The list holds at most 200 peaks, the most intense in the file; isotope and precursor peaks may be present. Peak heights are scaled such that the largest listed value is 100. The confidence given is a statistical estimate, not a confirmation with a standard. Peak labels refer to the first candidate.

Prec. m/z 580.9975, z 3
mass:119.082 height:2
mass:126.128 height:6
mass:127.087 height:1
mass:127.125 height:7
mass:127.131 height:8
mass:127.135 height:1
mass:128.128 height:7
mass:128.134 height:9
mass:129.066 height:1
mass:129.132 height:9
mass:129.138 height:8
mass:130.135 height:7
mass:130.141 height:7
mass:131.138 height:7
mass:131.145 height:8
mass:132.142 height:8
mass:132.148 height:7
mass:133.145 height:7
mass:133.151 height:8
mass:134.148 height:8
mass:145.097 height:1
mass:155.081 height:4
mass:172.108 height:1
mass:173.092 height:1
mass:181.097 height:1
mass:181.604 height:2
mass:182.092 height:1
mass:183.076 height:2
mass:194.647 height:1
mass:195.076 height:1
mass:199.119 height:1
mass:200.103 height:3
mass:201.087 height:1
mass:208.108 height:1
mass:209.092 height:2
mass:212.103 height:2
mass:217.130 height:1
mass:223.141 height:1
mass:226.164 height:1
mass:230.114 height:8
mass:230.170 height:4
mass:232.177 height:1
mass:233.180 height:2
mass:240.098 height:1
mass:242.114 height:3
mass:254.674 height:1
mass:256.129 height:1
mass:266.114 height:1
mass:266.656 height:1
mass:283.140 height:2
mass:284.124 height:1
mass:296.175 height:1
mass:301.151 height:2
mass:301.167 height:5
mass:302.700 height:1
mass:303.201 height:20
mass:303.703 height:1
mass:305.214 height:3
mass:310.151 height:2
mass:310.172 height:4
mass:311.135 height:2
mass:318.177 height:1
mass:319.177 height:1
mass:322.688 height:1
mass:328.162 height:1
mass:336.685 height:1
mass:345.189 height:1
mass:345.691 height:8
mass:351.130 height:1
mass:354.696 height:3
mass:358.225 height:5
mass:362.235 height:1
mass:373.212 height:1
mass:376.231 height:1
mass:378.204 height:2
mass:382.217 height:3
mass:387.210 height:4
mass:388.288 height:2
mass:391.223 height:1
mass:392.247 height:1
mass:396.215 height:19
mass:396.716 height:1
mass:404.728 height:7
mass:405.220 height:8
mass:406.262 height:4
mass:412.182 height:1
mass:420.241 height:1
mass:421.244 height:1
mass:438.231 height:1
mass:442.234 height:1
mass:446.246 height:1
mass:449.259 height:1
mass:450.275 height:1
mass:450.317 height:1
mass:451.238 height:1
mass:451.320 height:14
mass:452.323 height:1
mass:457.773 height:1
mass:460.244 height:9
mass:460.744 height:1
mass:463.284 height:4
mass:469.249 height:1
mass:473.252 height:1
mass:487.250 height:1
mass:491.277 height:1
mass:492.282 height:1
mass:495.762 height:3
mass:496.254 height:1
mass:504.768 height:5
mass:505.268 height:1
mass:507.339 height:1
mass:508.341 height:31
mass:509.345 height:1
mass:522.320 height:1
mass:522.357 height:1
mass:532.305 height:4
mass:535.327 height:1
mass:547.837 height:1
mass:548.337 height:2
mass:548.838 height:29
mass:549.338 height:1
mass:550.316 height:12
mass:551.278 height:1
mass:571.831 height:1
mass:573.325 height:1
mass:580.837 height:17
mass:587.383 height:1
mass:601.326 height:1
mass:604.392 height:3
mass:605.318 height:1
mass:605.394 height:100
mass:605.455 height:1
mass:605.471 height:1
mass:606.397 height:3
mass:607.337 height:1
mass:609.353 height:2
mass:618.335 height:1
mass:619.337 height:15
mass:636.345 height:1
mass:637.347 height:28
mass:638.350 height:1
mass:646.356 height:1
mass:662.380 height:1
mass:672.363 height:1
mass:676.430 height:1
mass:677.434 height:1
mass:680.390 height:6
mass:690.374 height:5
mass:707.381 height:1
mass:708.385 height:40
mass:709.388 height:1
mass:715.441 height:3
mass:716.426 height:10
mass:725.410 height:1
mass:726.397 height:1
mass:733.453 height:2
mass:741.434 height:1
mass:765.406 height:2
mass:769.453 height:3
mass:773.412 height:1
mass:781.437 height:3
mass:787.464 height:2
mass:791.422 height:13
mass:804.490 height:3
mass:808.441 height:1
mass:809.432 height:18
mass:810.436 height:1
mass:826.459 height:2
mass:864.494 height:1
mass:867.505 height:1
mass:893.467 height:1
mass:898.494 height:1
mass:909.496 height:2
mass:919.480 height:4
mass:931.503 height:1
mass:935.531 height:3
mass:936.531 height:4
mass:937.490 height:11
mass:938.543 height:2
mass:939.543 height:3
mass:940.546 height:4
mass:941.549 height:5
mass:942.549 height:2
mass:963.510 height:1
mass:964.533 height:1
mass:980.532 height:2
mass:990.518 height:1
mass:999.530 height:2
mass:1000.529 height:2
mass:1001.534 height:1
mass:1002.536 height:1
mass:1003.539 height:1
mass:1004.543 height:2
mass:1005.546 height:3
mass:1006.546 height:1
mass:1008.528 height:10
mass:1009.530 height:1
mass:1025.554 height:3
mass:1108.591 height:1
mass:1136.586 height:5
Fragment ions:
451.320,y1+
226.164,y1++
508.341,y2+
254.674,y2++
605.394,y3+
303.201,y3++
733.453,y4+
804.490,y5+
406.262,b1+
463.284,b2+
550.316,b3+
637.347,b4+
708.385,b5+
809.432,b6+
937.490,b7+
1008.528,b8+
1136.586,b9+
587.383,y3-H2O+
715.441,y4-H2O+
716.426,y4-NH3+
787.464,y5-NH3+
532.305,b3-H2O+
619.337,b4-H2O+
690.374,b5-H2O+
791.422,b6-H2O+
919.480,b7-H2O+
990.518,b8-H2O+
522.320,a3+
609.353,a4+
680.390,a5+
781.437,a6+
909.496,a7+
980.532,a8+
1108.591,a9+
127.087,PG-CO internal
145.097,AT-CO internal
155.081,PG internal
172.108,QA-CO internal
173.092,AT internal
200.103,QA internal
212.103,TQ-H2O internal
230.114,TQ internal
283.140,QPG internal
301.151,ATQ internal
328.162,QAQ internal
305.214,intact tag
126.128,tag reporter
127.125,tag reporter
127.131,tag reporter
127.135,tag reporter
128.128,tag reporter
128.134,tag reporter
129.132,tag reporter
129.138,tag reporter
130.135,tag reporter
130.141,tag reporter
131.138,tag reporter
131.145,tag reporter
132.142,tag reporter
132.148,tag reporter
133.145,tag reporter
133.151,tag reporter
134.148,tag reporter
303.703,y3++ 13C
452.323,y1+ 13C
509.345,y2+ 13C
606.397,y3+ 13C
638.350,b4+ 13C
709.388,b5+ 13C
810.436,b6+ 13C
1009.530,b8+ 13C
Putative peptide: [+304.2071]-TGSSATQAQPGK[+304.2071], probability 0.99
PTMs: a TMTpro tag on the N-terminus and a TMTpro tag on K12
Monoisotopic mass: 1739.9663 Da
Precursor error: +2.5 ppm
Intensity explained: 67%
Bonds covered: 11 of 11
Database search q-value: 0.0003
Neutral mass: 1739.971 Da
Stretches of unproven order: none

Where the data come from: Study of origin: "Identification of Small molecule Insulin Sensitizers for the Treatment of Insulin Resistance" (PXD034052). Sampled organism(s): Mus musculus. Conditions of this sample: multiplex: pooled TMTpro-16plex channels of mixed experimental conditions. The protein sample was treated with trypsin for digestion. The spectra come from Orbitrap Eclipse, and fragmentation was by HCD.